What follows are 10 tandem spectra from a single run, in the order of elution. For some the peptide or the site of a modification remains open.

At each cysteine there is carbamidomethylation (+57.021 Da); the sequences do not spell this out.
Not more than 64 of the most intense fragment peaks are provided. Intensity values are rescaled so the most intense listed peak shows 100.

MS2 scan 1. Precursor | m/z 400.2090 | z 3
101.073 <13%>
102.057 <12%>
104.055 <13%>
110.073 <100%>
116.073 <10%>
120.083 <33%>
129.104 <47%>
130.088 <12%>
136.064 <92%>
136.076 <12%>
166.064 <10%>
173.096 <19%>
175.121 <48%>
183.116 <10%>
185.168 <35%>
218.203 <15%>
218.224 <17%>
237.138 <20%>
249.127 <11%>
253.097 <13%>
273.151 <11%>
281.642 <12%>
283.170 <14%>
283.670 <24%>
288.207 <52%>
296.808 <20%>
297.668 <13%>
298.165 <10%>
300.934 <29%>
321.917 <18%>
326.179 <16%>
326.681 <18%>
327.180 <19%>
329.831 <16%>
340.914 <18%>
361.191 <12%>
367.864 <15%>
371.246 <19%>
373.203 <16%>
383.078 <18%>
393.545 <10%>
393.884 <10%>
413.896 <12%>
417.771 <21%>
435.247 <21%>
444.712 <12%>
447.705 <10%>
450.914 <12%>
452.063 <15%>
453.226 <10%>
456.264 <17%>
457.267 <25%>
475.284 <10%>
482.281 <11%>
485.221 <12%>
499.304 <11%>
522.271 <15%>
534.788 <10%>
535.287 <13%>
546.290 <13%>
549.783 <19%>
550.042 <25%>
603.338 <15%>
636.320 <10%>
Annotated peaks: 110.073 imm(H), 288.207 y2, 175.121 y1, 185.168 a2, 435.247 y3, 371.246 y3-CH4SO, 522.271 b5, 101.073 imm(Q), 104.055 imm(M), 485.221 y8-NH3++, 499.304 y4-CH4SO, 447.705 b8-NH3++, 636.320 b6
Call: LVHDGNQM[Oxidation]LR (95%)

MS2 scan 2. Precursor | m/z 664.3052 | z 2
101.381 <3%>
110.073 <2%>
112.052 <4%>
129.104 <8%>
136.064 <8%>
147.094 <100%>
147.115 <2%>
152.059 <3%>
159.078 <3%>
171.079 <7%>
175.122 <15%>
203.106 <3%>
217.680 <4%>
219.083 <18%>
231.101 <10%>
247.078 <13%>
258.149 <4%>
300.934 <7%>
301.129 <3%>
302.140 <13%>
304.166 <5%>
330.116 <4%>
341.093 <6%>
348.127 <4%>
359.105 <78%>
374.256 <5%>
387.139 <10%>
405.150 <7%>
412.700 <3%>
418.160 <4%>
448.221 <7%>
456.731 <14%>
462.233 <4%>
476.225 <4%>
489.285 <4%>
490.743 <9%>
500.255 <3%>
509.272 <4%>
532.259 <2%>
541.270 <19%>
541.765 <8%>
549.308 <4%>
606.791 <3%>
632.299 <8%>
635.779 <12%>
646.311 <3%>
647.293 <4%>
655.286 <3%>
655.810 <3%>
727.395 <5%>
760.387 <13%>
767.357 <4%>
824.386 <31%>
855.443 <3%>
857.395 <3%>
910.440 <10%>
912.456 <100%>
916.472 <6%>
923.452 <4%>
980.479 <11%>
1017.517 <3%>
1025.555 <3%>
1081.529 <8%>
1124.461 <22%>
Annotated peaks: 824.386 y7, 541.270 y10++, 219.083 a2, 175.122 y1, 760.387 y7-CH4SO, 247.078 b2, 980.479 y9, 387.139 b4-H2O, 490.743 y9++, 632.299 p-CH4SO++, 1081.529 y10, 405.150 b4, 374.256 y3, 509.272 y10-CH4SO++, 489.285 y4, 348.127 b3, 330.116 b3-H2O, 258.149 int. TGV, 767.357 y6, 923.452 y8, 462.233 y8++, 412.700 y7++, 606.791 y11++, 532.259 y10-H2O++
Call: DMTGVGM[Oxidation]MDAKR (65%); or DMTGVGMM[Oxidation]DAKR (35%)

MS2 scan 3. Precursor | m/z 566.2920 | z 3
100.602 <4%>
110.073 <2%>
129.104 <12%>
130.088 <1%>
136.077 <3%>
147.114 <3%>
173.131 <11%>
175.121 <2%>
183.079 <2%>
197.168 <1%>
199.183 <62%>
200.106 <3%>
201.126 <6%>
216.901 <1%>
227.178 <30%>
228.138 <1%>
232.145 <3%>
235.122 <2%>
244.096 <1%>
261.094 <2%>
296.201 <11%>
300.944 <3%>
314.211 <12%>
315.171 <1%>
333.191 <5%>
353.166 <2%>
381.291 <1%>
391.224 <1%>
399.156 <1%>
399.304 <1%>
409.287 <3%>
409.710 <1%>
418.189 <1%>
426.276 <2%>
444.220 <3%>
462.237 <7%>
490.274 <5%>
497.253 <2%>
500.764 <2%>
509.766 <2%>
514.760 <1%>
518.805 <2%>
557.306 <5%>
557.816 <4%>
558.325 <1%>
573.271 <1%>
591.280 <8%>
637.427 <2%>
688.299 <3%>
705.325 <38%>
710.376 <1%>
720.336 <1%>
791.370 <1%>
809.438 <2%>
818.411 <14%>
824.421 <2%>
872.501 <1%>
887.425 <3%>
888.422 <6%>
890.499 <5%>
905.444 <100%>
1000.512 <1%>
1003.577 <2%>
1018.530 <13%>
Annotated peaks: 129.104 y1-H2O, 888.422 y8, 490.274 y4, 200.106 b2, 136.077 imm(Y), 147.114 y1, 824.421 y8-CH4SO, 183.079 b2-NH3, 809.438 b7, 426.276 y4-CH4SO, 110.073 imm(H), 130.088 y1-NH3, 791.370 y7, 720.336 y6, 710.376 b6
Call: AQLPHYVPADDPM[Oxidation]VK (90%)
Probable co-eluting peptide: ILSINEETGR, 2+, precursor 566.31. Ions: 175.121 y1, 227.178 b2, 232.145 y2, 314.211 b3, 333.191 y3, 462.237 y4, 591.280 y5, 705.325 y6, 818.411 y7, 905.444 y8, 1018.530 y9

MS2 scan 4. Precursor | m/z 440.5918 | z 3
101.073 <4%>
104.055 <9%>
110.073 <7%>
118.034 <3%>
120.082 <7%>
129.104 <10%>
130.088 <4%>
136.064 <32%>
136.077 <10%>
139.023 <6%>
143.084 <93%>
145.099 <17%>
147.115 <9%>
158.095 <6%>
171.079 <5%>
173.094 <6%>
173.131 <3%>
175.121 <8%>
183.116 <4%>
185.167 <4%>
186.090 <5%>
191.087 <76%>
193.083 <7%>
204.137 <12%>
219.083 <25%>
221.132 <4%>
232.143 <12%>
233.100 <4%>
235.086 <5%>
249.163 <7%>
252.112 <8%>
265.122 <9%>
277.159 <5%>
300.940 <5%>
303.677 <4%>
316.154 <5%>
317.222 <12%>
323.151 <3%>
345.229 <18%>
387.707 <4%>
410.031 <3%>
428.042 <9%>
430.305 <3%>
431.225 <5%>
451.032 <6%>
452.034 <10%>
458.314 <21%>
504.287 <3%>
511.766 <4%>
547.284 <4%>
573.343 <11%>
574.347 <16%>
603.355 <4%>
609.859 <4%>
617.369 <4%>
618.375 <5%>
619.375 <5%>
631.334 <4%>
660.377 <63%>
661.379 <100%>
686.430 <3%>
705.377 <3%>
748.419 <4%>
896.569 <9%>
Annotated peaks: 145.099 a2, 317.222 y3, 204.137 y2, 129.104 y1-H2O, 896.569 y9, 147.115 y1, 110.073 imm(H), 173.094 b2, 130.088 y1-NH3, 609.859 y12++, 430.305 y4, 705.377 b7, 686.430 y7
Call: TANHPLANAILGK (90%)
Probable co-eluting peptide: SMSDIIGR, 2+, precursor 439.73. Ions: 175.121 y1, 219.083 b2, 232.143 y2, 345.229 y3, 458.314 y4, 573.343 y5, 660.377 y6

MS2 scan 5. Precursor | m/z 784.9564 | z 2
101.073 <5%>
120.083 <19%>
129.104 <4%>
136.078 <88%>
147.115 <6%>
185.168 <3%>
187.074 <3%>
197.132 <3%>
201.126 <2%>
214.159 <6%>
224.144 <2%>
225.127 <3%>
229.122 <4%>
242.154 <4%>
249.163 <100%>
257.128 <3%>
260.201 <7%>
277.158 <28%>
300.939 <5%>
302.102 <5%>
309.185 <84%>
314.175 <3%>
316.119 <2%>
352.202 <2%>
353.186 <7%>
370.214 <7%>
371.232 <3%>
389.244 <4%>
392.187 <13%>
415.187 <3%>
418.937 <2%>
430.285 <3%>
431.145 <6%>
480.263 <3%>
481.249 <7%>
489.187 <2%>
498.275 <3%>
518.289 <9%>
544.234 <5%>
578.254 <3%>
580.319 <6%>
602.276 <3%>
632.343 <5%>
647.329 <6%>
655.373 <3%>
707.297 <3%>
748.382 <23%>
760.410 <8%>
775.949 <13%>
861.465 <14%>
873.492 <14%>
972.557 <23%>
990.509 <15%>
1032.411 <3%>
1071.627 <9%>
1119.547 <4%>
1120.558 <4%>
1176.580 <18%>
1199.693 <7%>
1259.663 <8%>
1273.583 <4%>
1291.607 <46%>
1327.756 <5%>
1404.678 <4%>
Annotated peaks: 972.557 y9, 873.492 y8, 775.949 p-H2O++, 1071.627 y10, 760.410 y7, 481.249 b4-NH3, 353.186 b3-NH3, 1199.693 y11, 370.214 b3, 580.319 b5-NH3, 214.159 a2, 632.343 y6, 101.073 a1, 1327.756 y12, 242.154 b2, 655.373 y12-H2O++, 225.127 b2-NH3, 498.275 b4, 430.285 y4, 480.263 b4-H2O, 224.144 b2-H2O, 352.202 b3-H2O
Call: QLQQVVLQSDLAAR (99%)
Probable co-eluting peptide: YLDGEEITEEELK, 2+, precursor 784.38. Ions: 147.115 y1, 260.201 y2, 277.158 b2, 389.244 y3, 392.187 b3, 518.289 y4, 578.254 b5, 707.297 b6, 748.382 y6, 861.465 y7, 990.509 y8, 1176.580 y10, 1291.607 y11

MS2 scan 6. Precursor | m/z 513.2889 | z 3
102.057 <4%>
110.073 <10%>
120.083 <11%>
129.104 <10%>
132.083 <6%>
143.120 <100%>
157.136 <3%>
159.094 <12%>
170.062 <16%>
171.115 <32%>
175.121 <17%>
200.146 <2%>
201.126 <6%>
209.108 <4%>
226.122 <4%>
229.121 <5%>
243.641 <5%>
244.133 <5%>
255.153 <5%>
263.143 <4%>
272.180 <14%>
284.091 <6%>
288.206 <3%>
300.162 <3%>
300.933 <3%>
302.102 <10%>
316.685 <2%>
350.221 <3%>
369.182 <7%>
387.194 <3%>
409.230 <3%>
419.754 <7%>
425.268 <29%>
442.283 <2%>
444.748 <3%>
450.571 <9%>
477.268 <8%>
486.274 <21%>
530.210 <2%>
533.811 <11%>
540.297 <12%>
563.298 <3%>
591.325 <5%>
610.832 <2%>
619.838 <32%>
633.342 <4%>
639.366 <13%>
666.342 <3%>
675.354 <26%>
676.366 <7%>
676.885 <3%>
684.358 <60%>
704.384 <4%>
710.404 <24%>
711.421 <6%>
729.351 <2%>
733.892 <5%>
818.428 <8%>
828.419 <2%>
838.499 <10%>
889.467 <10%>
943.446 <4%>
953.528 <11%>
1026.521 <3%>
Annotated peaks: 619.838 y11++, 486.274 y4, 175.121 y1, 272.180 a2, 159.094 imm(W), 120.083 imm(F), 110.073 imm(H), 889.467 y8, 818.428 y7, 243.641 y4++, 633.342 y5, 704.384 y6, 350.221 int. LVH, 444.748 b8-NH3++, 1026.521 y9, 409.230 b7-NH3++, 563.298 y10++, 610.832 y11-H2O++
Call: WILVHANAFPVDR (99%)

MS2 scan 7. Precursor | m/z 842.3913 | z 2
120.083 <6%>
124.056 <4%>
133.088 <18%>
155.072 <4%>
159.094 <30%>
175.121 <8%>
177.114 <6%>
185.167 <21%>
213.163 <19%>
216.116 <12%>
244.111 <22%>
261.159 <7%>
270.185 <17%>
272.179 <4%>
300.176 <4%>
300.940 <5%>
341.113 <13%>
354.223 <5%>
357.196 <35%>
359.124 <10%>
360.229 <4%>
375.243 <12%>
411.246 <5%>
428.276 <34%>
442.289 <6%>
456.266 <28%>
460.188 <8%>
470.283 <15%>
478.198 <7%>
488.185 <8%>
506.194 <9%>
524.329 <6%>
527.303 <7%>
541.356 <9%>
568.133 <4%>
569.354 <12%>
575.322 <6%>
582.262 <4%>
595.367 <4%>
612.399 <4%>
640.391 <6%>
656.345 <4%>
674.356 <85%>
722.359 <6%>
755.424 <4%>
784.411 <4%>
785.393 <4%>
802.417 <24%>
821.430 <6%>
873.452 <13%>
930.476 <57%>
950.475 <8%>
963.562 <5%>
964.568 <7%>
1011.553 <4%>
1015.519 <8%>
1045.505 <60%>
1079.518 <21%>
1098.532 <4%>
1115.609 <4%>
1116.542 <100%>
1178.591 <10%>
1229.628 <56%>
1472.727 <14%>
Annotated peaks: 1079.518 y9, 341.113 b3-H2O, 359.124 b3, 1178.591 y10, 506.194 b4, 1015.519 y9-CH4SO, 950.475 y8, 488.185 b4-H2O, 478.198 a4, 261.159 y2, 821.430 y7, 575.322 y5, 722.359 y6, 120.083 imm(F), 360.229 y3
Call: EDNFVEEVM[Oxidation]SQVNK (90%)

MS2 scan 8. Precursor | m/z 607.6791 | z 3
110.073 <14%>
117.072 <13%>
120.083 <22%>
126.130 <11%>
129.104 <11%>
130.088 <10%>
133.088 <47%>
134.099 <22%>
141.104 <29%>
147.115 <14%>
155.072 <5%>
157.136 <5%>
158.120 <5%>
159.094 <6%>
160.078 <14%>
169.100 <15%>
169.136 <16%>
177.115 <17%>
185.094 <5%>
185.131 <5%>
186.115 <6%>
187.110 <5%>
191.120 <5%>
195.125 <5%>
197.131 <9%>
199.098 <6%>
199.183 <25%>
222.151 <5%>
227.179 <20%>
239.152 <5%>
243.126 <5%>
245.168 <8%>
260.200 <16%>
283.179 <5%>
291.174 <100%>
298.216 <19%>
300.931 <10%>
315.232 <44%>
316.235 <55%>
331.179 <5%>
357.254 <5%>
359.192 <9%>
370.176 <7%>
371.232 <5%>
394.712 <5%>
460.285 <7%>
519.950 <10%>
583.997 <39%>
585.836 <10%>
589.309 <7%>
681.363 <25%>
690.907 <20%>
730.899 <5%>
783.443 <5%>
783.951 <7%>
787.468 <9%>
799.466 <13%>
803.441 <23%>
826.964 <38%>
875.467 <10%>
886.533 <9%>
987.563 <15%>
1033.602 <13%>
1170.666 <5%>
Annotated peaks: 583.997 y16+++, 826.964 y15++, 141.104 a2, 681.363 b13++, 120.083 imm(F), 690.907 y12++, 260.200 y2, 169.100 b2, 147.115 y1, 110.073 imm(H), 1033.602 y9, 129.104 y1-H2O, 130.088 y1-NH3, 585.836 y10++, 886.533 y8, 787.468 y7, 783.951 y14++ 13C, 370.176 int. PSGQ, 460.285 y4, 394.712 b8++, 783.443 y14++, 1170.666 y10, 195.125 y3++, 371.232 y3-H2O
Call: APSGQPLHFVDVLAELK (99%)
Probable co-eluting peptide: LIALPDFSPIK, 2+, precursor 607.37. Ions: 227.179 b2, 298.216 b3, 357.254 y3, 803.441 y7, 987.563 y9

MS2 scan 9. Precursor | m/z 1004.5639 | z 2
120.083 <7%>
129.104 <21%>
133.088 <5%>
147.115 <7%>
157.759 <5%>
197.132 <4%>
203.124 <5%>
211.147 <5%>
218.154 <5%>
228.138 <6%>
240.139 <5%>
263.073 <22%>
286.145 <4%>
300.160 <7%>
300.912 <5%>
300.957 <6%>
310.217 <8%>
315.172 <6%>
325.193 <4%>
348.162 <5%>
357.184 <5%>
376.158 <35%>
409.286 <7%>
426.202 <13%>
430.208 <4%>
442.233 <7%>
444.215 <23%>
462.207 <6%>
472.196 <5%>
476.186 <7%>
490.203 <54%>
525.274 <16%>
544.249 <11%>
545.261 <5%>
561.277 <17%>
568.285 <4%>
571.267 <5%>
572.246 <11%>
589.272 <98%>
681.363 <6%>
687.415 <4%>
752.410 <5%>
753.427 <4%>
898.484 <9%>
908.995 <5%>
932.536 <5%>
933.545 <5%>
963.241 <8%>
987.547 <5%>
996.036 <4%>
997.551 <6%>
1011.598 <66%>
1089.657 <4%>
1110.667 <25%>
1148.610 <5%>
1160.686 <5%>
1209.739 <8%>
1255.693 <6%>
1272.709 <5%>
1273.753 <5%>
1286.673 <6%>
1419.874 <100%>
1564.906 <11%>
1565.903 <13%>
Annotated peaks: 444.215 b4, 129.104 y1-H2O, 426.202 b4-H2O, 1565.903 y14 13C, 1564.906 y14, 147.115 y1, 315.172 b3, 1255.693 y11, 218.154 y2, 753.427 b7, 996.036 p-NH3++
Call: GEKEPVIDEPLIDILEAK (90%)

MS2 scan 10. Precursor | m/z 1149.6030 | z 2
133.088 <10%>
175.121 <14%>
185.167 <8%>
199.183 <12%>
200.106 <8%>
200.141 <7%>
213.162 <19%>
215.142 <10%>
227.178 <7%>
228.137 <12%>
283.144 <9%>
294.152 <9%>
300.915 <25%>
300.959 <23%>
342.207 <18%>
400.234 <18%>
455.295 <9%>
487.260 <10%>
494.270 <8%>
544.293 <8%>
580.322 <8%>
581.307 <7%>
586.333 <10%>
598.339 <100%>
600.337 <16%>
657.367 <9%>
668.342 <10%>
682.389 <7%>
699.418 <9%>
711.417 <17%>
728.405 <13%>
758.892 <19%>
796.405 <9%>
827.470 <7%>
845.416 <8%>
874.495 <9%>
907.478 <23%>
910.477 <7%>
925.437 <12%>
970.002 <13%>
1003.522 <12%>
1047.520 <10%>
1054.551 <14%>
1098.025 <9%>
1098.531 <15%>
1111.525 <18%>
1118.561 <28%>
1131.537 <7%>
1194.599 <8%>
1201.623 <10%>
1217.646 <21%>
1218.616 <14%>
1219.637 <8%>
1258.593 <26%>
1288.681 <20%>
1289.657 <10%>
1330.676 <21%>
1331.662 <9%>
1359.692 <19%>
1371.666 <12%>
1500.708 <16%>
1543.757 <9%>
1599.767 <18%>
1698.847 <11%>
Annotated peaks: 1258.593 y10, 1111.525 y9, 342.207 int. VEI, 1599.767 y13, 600.337 b6, 1500.708 y12, 199.183 a2, 1371.666 y11, 925.437 y8, 1698.847 y14, 1047.520 y9-CH4SO, 668.342 y6, 294.152 y2, 796.405 y7, 699.418 b7, 494.270 y4, 1194.599 y10-CH4SO, 581.307 y5, 910.477 b9-NH3, 682.389 b7-NH3, 227.178 b2
Call: LLTNSAVVEIFWEQSSSIM[Oxidation]K (99%)

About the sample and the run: Recorded for this sample: material: bacterial cells; medium: meat simulation medium; time: exponential growth phase. Cleaved with trypsin. For these measurements the instrument was Q Exactive HF-X and fragmentation was done by HCD.